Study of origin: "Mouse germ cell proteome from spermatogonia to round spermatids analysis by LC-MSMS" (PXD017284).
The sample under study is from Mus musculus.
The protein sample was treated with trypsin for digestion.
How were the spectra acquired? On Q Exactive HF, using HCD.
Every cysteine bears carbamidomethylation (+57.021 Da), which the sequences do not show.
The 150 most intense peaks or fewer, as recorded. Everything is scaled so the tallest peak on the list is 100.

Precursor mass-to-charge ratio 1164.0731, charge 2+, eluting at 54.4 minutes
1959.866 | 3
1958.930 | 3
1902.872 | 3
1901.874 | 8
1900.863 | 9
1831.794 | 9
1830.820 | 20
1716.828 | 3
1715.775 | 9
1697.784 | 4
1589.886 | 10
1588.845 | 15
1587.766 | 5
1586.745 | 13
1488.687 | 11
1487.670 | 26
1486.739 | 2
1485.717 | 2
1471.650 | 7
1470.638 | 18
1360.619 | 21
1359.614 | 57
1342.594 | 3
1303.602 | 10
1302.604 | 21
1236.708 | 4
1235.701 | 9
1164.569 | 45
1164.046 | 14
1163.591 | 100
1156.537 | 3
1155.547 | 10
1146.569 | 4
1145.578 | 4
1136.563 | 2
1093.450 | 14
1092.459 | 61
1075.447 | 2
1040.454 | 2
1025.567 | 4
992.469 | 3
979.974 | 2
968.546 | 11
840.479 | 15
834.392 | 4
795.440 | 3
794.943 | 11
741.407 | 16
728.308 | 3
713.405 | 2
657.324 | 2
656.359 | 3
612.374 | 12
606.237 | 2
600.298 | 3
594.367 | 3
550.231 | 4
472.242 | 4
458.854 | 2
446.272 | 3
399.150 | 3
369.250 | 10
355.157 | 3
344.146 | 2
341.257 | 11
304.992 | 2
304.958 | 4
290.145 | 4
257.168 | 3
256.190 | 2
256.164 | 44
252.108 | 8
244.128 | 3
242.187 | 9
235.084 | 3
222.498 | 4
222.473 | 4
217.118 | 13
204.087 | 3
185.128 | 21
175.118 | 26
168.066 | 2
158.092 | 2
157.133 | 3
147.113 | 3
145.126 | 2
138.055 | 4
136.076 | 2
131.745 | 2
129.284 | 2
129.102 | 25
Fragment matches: 175.118: y1 +R, 290.145: y2 +D, 550.231: y4 +ME, 1092.459: y9, 1302.604: y11 +PI, 1359.614: y12 +G, 1487.670: y13 +Q, 1586.745: y14 +V, 1715.775: y15 +E, 1830.820: y16 +D, 1958.930: y17 +K, 979.974: y17++, 185.128: b2 +LA, 256.164: b3 +A, 369.250: b4 +L, 612.374: b6 +KD, 741.407: b7 +E, 840.479: b8 +V, 968.546: b9 +Q, 1025.567: b10 +G, 1235.701: b12 +PI, 158.092: y1-NH3, 1075.447: y9-NH3, 1342.594: y12-NH3, 1470.638: y13-NH3, 1697.784: y15-H2O, 594.367: b6-H2O, 157.133: a2, 341.257: a4, 1155.547: precursor-NH3++, 242.187: LK internal, 244.128: KD internal, 344.146: DEV internal, 472.242: KDEV internal, 257.168: b3 13C, 1236.708: b12 13C, 1303.602: y11 13C, 1360.619: y12 13C, 1471.650: y13-NH3 13C
Interpretation: LAALKDEVQGPIPSTQEMEDR
Confidence in the match: 99%
Chemical formula: C98H163N27O36S; Calculated mass: 2326.1475 Da; Source protein: Abscission/NoCut checkpoint regulator (Zfyve19, Q9DAZ9); Position in protein: 128-148; Protein's organism: Mus musculus; Measured neutral mass: 2326.132 Da